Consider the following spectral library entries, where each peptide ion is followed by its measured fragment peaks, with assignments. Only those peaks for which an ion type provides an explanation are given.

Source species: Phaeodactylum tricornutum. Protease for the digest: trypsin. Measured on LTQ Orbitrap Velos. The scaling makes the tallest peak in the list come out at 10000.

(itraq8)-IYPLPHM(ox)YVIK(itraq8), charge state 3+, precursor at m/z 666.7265
(110.071,1856) (imm H)
(136.076,1637) (imm Y)
(207.124,2672) (internal-PH-CO)
(235.119,3964) (internal-PH)
(305.210,2700) (intact tag)
(418.295,7545) (b1)
(451.316,6071) (y1)
(513.307,6075) (b6²⁺)
(555.817,1457) (y6²⁺)
(564.399,6682) (y2)
(572.343,2482) (y7-CH4SO²⁺)
(581.358,8221) (b2)
(586.824,3727) (b7²⁺)
(604.343,3435) (y7²⁺)
(645.395,4325) (p-CH4SO³⁺)
(663.468,3057) (y3)
(668.357,1636) (b8²⁺)
(678.408,1337) (b3)
(763.497,1661) (a4)
(791.497,10000) (b4)
(826.533,3841) (y4)
(909.567,2950) (y5-CH4SO)
(973.568,2016) (y5)
(1143.686,1555) (y7-CH4SO)
P(correct): 0.99